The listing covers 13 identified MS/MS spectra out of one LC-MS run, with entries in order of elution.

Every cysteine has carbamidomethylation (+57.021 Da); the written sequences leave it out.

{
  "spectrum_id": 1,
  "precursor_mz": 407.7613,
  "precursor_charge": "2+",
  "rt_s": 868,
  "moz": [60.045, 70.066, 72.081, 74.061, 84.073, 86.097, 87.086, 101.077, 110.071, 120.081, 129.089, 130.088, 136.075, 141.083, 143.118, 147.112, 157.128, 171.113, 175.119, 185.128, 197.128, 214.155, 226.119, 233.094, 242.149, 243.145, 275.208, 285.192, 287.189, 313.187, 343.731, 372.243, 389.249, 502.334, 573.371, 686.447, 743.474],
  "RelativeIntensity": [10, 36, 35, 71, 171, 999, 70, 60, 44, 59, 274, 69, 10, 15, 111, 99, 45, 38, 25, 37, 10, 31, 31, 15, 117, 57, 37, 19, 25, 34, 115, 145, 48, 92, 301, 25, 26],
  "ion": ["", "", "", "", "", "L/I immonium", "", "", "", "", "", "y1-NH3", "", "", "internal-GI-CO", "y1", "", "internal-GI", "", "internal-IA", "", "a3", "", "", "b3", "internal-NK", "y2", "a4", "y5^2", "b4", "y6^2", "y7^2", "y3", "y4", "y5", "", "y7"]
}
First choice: AGIALNKK (confident, 99%)
Monoisotopic mass: 813.5072 Da | Precursor mass error: +1.0 ppm | Share of listed intensity explained: 70%

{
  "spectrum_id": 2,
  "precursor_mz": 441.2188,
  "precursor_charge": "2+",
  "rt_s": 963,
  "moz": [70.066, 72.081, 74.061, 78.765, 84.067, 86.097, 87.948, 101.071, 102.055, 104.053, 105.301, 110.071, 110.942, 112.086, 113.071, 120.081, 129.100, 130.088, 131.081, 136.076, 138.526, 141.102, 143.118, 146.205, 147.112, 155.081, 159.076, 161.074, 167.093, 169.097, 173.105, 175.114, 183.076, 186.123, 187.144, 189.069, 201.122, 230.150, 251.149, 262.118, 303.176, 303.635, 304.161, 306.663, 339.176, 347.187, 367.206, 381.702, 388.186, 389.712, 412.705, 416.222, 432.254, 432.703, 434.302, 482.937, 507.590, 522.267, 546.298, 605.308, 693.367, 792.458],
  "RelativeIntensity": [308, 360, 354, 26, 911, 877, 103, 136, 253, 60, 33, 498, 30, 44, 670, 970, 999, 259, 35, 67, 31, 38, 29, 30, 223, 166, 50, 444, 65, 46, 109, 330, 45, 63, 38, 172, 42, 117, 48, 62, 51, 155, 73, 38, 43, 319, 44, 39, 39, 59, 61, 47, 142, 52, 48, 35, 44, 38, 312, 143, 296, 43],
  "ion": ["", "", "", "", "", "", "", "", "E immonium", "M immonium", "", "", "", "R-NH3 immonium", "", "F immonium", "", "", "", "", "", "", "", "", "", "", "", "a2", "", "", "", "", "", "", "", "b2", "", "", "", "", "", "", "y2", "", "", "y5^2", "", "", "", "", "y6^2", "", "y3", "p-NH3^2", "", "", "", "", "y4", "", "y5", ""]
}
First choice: GMFNKER (fairly confident, 95%)
Monoisotopic mass: 880.4225 Da | Precursor mass error: +0.6 ppm | Share of listed intensity explained: 28%

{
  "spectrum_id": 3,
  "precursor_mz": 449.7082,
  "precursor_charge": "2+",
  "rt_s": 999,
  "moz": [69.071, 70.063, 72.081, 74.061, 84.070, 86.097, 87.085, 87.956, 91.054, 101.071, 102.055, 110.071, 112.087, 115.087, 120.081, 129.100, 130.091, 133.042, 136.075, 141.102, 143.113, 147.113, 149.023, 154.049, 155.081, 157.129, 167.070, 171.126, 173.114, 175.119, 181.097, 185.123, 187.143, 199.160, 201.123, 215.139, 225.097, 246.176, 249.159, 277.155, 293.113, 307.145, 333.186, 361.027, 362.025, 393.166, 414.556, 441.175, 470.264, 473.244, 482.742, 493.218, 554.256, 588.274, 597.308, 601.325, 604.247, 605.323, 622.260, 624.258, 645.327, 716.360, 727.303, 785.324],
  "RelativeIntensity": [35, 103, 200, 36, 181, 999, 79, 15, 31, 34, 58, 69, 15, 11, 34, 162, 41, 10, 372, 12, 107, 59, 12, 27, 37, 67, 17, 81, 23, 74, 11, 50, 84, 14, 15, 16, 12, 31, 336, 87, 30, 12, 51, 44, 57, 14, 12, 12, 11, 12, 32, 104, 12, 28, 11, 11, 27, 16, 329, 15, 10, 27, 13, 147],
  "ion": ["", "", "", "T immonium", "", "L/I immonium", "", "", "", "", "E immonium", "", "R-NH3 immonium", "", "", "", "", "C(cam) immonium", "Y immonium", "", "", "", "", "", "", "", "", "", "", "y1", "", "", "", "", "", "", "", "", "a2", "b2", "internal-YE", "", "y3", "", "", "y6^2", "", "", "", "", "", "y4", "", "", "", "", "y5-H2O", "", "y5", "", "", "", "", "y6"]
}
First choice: IYECGTR (confident, 98%)
Monoisotopic mass: 897.4015 Da | Precursor mass error: +0.4 ppm | Share of listed intensity explained: 57%

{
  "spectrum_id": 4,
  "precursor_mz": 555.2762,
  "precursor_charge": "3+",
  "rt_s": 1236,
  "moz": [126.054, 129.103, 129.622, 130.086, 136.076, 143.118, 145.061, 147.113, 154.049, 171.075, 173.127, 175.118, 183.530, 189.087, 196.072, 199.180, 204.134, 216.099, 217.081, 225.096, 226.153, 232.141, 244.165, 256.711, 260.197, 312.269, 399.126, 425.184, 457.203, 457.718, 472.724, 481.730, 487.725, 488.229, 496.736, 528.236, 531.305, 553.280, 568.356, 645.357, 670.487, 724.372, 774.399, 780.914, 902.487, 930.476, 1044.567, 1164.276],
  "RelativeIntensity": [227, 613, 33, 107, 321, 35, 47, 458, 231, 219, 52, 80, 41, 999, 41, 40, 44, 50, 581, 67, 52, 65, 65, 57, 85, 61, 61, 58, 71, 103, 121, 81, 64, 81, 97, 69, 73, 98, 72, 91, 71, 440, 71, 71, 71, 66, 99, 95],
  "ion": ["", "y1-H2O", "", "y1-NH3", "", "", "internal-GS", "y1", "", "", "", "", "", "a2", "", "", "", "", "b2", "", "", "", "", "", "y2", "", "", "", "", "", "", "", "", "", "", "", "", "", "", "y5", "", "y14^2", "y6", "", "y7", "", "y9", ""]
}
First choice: SEGSSATAAKEEQQLK (fairly confident, 90%)
Monoisotopic mass: 1662.8061 Da | Precursor mass error: +0.4 ppm | Share of listed intensity explained: 54% | Source protein: Heat shock protein (MUK42_03347, A0A9E7H7G6)

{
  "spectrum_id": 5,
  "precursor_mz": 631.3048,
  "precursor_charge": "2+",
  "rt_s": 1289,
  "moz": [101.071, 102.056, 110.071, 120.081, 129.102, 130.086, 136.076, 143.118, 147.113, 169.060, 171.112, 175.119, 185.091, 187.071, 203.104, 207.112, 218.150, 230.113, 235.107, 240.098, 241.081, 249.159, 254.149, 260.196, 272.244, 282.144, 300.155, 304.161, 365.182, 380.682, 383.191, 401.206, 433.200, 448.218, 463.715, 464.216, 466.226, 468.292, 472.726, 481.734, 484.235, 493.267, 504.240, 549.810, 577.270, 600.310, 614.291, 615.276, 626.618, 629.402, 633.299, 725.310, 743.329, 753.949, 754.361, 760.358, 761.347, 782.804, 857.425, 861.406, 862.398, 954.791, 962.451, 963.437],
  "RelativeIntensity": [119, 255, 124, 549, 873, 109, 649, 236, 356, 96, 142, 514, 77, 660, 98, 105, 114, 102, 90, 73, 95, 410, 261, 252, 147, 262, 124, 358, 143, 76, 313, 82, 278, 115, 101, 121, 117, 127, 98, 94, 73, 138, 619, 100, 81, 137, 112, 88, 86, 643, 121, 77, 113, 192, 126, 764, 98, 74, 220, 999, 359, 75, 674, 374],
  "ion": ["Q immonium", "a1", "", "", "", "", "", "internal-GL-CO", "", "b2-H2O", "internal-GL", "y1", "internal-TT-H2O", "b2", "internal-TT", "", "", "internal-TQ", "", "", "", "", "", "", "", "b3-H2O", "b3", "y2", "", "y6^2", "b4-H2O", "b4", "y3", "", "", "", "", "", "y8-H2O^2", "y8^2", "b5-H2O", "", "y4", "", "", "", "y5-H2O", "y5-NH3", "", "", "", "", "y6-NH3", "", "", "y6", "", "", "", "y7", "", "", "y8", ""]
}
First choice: EGLTTQQAEER (confident, 99%)
Monoisotopic mass: 1260.5946 Da | Precursor mass error: +0.3 ppm | Share of listed intensity explained: 49%

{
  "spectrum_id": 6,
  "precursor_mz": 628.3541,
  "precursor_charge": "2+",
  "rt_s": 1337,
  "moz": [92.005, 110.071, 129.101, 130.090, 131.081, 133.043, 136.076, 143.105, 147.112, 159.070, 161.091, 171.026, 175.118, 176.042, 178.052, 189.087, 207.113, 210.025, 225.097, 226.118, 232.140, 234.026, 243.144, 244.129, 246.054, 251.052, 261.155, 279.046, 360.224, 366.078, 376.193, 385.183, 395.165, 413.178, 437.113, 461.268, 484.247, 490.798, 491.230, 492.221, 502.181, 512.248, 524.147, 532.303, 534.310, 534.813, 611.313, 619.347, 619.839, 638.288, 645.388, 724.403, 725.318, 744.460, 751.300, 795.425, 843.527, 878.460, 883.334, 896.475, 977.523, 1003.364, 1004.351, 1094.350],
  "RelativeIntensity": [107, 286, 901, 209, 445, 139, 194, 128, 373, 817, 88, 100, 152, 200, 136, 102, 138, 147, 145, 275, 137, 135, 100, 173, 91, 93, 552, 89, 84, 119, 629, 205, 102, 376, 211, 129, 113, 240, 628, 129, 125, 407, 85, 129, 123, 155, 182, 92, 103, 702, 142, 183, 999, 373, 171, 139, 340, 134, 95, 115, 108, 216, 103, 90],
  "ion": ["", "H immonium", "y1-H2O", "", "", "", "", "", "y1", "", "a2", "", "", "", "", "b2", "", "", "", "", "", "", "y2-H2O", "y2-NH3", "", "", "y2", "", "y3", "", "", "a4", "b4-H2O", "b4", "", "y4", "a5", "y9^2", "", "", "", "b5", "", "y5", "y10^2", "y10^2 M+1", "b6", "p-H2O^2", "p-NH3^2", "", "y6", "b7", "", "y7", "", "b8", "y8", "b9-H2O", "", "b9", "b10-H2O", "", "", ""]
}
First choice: STSHVVLATVNK (confident, 99%)
Monoisotopic mass: 1254.6932 Da | Precursor mass error: +0.4 ppm | Share of listed intensity explained: 44%

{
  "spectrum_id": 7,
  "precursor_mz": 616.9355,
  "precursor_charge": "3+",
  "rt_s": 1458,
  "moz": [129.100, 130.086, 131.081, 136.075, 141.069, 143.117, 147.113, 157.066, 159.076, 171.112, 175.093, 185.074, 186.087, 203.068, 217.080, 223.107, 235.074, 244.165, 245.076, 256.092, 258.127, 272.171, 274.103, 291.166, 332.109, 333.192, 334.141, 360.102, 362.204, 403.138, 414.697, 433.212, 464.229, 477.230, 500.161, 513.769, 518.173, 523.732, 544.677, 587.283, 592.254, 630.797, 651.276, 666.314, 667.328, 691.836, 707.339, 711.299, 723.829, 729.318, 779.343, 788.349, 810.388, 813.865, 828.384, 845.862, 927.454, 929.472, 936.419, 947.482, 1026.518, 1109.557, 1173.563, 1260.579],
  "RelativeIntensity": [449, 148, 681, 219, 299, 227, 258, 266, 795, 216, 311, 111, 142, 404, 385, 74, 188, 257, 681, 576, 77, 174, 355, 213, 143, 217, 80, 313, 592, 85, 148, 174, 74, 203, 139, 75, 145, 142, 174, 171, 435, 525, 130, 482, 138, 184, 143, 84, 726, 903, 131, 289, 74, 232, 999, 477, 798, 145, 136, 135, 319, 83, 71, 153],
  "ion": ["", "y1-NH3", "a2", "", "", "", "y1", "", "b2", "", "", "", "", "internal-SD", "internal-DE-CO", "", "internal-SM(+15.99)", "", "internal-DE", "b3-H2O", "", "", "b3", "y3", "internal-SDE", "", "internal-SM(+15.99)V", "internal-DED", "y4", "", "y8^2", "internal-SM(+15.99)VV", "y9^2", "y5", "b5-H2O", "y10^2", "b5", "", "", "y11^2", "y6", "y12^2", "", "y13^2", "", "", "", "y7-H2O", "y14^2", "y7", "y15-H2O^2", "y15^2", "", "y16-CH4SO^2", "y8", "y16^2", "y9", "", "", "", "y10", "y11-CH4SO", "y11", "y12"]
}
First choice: ASDEDASM(+15.99)VVVHDDAGSK (confident, 99%)
Monoisotopic mass: 1847.7843 Da | Precursor mass error: +0.2 ppm | Share of listed intensity explained: 75% | Source protein: (wild Malaysian banana) hypothetical protein (GSMUA_272230.1, A0A804J6I0)

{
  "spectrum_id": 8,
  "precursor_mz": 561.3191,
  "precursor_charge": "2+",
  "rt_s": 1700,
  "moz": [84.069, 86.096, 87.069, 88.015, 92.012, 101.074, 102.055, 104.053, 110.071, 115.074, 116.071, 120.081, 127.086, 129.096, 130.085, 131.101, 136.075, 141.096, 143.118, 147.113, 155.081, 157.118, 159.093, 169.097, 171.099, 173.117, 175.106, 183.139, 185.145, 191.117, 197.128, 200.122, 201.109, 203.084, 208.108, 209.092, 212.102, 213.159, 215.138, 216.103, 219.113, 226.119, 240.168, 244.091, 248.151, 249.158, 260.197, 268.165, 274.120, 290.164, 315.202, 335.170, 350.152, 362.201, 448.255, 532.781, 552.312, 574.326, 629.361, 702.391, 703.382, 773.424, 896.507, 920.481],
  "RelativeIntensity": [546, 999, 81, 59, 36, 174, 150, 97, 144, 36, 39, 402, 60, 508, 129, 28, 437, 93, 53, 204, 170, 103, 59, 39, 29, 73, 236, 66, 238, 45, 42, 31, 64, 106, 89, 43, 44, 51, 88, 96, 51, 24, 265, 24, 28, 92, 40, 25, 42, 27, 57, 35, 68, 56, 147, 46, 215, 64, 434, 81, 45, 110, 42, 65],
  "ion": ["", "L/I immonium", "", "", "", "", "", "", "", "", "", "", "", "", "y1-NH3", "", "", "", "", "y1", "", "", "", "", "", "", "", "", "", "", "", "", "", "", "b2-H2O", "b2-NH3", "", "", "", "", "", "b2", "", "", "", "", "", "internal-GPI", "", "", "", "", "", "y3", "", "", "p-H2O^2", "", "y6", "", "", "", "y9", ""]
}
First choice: QPGPIPGINTK (fairly confident, 90%)
Monoisotopic mass: 1120.6241 Da | Precursor mass error: -0.4 ppm | Share of listed intensity explained: 28%

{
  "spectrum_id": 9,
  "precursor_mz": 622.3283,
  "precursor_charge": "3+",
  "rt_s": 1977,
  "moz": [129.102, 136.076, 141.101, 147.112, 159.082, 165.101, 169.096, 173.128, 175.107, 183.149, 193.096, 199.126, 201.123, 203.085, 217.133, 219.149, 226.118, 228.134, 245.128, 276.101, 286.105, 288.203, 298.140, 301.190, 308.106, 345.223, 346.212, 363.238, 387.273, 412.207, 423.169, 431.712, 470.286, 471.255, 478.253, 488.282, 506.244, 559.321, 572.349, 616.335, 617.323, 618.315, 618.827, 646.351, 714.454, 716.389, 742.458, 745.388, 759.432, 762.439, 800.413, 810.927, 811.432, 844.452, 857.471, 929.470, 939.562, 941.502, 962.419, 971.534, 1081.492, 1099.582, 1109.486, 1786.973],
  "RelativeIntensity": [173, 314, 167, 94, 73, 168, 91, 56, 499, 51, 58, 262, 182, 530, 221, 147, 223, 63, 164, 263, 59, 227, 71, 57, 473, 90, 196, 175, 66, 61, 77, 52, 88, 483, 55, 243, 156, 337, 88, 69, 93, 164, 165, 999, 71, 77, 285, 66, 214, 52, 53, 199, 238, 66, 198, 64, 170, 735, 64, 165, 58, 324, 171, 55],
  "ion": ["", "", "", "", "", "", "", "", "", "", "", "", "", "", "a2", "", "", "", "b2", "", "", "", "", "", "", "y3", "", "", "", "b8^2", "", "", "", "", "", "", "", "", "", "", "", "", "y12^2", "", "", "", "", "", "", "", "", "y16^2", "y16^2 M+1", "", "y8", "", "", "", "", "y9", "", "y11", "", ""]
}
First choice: FPAELAHGANNGLDIAVR (fairly confident, 90%)
Monoisotopic mass: 1863.9591 Da | Precursor mass error: +2.1 ppm | Share of listed intensity explained: 16% | Source protein: L-ascorbate peroxidase (MUK42_28532, A0A9E7F6H5)

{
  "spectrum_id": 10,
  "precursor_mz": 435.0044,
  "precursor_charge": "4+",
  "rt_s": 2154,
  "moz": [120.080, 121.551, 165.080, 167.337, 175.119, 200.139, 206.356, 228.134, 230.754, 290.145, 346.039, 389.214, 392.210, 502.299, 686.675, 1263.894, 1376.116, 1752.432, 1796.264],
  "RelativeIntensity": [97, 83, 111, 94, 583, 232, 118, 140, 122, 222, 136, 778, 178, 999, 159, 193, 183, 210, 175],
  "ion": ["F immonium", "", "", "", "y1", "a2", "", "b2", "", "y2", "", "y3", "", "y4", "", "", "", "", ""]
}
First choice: NILPHRFPFLLVDR (fairly confident, 90%)
Monoisotopic mass: 1735.9886 Da | Precursor mass error: -0.1 ppm | Share of listed intensity explained: 63%

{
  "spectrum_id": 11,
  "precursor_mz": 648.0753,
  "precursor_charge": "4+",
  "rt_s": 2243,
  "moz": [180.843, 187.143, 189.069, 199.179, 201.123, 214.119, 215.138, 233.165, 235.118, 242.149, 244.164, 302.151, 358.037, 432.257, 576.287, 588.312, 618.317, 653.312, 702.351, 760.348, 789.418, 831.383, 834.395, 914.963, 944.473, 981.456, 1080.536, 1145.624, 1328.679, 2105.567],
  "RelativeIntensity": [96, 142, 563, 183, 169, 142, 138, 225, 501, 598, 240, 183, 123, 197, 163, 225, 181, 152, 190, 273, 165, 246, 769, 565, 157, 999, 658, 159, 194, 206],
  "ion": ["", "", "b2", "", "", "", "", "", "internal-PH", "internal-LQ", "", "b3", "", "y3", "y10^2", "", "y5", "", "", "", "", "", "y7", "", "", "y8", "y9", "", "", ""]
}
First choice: GMLQPHQLLAEYGAVFSEADREK (fairly confident, 90%)
Monoisotopic mass: 2588.2693 Da | Precursor mass error: +1.1 ppm | Share of listed intensity explained: 55%

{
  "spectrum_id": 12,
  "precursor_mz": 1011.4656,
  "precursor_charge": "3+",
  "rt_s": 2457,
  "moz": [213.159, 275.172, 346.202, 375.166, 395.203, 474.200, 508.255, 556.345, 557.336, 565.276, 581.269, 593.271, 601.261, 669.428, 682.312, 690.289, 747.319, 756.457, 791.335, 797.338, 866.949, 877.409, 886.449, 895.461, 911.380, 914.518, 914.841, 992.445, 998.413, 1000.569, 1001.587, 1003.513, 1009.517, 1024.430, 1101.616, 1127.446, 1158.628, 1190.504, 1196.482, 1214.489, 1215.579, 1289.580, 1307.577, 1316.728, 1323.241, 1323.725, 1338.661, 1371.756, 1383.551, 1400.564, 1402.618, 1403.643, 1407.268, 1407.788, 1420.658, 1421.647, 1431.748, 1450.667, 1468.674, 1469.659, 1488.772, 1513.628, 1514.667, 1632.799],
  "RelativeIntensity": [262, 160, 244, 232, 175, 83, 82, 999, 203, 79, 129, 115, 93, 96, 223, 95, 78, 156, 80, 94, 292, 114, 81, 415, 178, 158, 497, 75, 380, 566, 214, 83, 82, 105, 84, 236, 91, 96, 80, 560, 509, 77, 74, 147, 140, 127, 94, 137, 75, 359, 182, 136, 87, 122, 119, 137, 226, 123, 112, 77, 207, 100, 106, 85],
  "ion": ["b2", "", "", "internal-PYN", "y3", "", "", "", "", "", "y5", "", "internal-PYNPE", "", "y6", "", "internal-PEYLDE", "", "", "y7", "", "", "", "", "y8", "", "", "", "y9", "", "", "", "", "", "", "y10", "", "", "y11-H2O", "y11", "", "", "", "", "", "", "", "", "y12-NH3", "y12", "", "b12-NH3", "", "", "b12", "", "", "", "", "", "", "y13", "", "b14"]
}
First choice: LVPYNPEYLDESVLWSESNDTGEGYR (fairly confident, 90%)
Monoisotopic mass: 3031.3723 Da | Precursor mass error: +0.9 ppm | Share of listed intensity explained: 31%

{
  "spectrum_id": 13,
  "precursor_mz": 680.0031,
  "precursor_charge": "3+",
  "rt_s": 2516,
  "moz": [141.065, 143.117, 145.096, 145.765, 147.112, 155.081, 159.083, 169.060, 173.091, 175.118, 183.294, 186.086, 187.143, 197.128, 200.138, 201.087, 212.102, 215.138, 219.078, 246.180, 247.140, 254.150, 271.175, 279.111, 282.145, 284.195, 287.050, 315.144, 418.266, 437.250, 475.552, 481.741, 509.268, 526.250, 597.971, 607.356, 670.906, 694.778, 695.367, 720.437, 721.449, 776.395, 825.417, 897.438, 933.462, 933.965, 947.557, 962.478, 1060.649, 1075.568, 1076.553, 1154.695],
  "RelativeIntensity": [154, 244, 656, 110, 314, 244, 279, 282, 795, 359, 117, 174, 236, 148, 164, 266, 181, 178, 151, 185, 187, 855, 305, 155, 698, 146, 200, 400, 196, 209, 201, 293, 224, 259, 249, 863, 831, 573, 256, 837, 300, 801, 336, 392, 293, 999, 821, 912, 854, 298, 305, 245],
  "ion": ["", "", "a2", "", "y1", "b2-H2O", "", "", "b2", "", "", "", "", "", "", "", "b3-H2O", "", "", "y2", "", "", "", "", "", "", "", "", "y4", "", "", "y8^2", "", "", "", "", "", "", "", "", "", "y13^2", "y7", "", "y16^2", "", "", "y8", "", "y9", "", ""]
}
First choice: ATGQEYAELLHEFMTAVK (fairly confident, 90%)
Monoisotopic mass: 2036.9877 Da | Precursor mass error: -0.1 ppm | Share of listed intensity explained: 28% | Source protein: Malic enzyme (GSMUA_169910.1, A0A804JJ83)

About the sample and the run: Origin (species): Musa AAB Group. Fruit pulp proteomes of two plantain banana cultivars were followed from bunch emergence to maturity to study starch and sugar synthesis and breakdown. Five plants per cultivar were sampled repeatedly, one fruit per plant, at successive weeks after bunch emergence (6 to 12 weeks analysed by proteomics), combined with metabolite quantification and flux modelling. Conditions of this sample: material: fruit pulp; extract: phenol extraction, ammonium acetate precipitation, tryptic digest. Cleaved with trypsin. The peptides were measured on Q Exactive.